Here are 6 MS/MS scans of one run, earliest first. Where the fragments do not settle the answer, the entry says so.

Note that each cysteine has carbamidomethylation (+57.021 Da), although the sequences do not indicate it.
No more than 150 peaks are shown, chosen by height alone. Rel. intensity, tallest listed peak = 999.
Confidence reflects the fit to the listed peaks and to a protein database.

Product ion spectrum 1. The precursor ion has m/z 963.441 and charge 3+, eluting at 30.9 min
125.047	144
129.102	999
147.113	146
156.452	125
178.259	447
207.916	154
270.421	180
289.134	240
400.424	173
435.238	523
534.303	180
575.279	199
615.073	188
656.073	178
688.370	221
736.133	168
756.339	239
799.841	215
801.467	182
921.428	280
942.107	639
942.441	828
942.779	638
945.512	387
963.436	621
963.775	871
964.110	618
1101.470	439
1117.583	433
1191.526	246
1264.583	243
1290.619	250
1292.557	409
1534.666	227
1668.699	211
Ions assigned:
| m/z | ion |
|---|---|
| 129.102 | y(1)-H2O |
| 147.113 | y(1) |
| 289.134 | int. CK |
| 435.238 | y(3) |
| 534.303 | y(4) |
| 575.279 | b(5) |
| 688.370 | b(6) |
| 756.339 | y(14)++ |
| 799.841 | y(15)++ |
| 801.467 | y(7) |
| 921.428 | y(18)++ |
| 942.107 | p-CH4SO+++ |
| 942.441 | p-CH4SO+++ M+1 |
| 942.779 | p-CH4SO+++ M+2 |
| 945.512 | y(9) |
| 963.436 | p+++ |
| 963.775 | p+++ M+1 |
| 964.110 | p+++ M+2 |
| 1117.583 | y(11) |
| 1264.583 | y(12) |
| 1290.619 | b(13) |
Rank 1: IKDAM(ox)ICAGASGVSSCM(ox)GDSGGPLVCKK - 90%
Elemental formula: C115H198N34O42S5
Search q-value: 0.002
Neutral mass: 2887.301 Da
Residues the ladder does not order: I1-M5, C7-A10, S11-V13, S15-C16, G18-D19, S20-G21, G22-L24, C26-K27

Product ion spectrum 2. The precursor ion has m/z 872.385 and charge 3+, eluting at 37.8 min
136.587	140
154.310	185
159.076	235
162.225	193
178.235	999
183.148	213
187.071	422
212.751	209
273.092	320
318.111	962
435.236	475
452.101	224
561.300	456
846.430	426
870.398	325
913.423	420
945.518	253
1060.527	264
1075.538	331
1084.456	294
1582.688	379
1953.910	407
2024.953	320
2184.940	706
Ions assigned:
| m/z | ion |
|---|---|
| 159.076 | a(2) |
| 187.071 | b(2) |
| 318.111 | b(3) |
| 435.236 | y(3) |
| 913.423 | y(18)++ |
| 945.518 | y(9) |
| 1060.527 | y(10) |
| 1084.456 | y(22)-NH3++ |
| 1582.688 | y(15) |
| 1953.910 | y(20) |
| 2024.953 | y(21) |
| 2184.940 | y(22) |
Rank 1: DAMICAGASGVSSCMGDSGGPLVCKK - 90%
Elemental formula: C103H175N31O38S5
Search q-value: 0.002
Neutral mass: 2614.133 Da
Residues the ladder does not order: D1-A2, G7-A8, S9-V11, S12-G16, S18-V23, C24-K26

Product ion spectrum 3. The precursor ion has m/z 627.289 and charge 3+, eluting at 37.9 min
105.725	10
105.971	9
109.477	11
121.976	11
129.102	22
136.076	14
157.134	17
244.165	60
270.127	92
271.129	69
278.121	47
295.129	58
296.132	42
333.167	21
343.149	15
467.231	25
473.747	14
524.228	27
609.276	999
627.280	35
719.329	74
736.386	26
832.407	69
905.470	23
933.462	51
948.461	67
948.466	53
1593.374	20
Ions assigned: no ion series assigned
Rank 1: not identified
Neutral mass: 1878.845 Da

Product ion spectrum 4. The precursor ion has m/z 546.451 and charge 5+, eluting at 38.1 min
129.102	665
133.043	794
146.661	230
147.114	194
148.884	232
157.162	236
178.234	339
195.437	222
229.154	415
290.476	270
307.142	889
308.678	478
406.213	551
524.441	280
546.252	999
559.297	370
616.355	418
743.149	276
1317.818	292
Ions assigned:
| m/z | ion |
|---|---|
| 129.102 | y(1)-H2O |
| 133.043 | immonium C(cam) |
| 147.114 | y(1) |
| 307.142 | y(2) |
| 308.678 | y(5)++ |
| 406.213 | y(3) |
| 559.297 | b(5) |
| 616.355 | y(5) |
Rank 1: IKDAMICAGASGVSSCMGDSGGPLVCK - 60%
Neutral mass: 2727.219 Da

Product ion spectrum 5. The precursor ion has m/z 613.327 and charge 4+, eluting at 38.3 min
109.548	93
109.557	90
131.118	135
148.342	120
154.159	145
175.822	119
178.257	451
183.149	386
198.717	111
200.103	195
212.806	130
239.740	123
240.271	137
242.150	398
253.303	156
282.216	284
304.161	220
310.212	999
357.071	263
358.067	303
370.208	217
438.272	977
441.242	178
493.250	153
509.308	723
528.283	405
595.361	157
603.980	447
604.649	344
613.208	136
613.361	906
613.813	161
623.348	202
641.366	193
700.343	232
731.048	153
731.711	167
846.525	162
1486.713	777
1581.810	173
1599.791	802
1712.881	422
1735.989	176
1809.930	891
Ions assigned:
| m/z | ion |
|---|---|
| 200.103 | int. QA |
| 242.150 | b(2) |
| 370.208 | b(3) |
| 441.242 | b(4) |
| 528.283 | b(5) |
| 603.980 | y(15)+++ |
| 623.348 | b(6)-H2O |
| 641.366 | b(6) |
| 700.343 | y(11)++ |
| 1486.713 | y(12) |
| 1599.791 | y(13) |
| 1712.881 | y(14) |
| 1809.930 | y(15) |
Rank 1: LQQASLPLLSNTNCKKYWGTK - 90%
Elemental formula: C109H176N30O32S
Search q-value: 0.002
Neutral mass: 2449.279 Da
Residues the ladder does not order: L1-Q2, N11-K21

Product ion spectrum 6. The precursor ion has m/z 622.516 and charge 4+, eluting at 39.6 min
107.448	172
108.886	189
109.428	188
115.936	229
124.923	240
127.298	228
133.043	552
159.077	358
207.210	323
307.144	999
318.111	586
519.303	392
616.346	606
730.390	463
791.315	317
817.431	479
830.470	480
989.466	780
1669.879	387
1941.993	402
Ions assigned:
| m/z | ion |
|---|---|
| 133.043 | immonium C(cam) |
| 159.077 | a(2) |
| 307.144 | y(2) |
| 318.111 | b(3) |
| 519.303 | y(4) |
| 616.346 | y(5) |
| 730.390 | y(7) |
| 817.431 | y(8) |
| 989.466 | y(10) |
Rank 1: DAMICAGASGVSSCMGDSGGPLVCK - 90%
Elemental formula: C97H163N29O37S5
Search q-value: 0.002
Neutral mass: 2486.035 Da
Residues the ladder does not order: D1-M3, I4-M15, G16-D17, L22-V23, C24-K25

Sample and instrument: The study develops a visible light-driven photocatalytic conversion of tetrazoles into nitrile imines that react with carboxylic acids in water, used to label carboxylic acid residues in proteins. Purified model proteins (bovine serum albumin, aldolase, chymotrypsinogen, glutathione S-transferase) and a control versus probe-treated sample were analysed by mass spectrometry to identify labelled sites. Sample details: material: chymotrypsinogen protein. Proteins were proteolysed with trypsin. MS2 fragmentation method: HCD.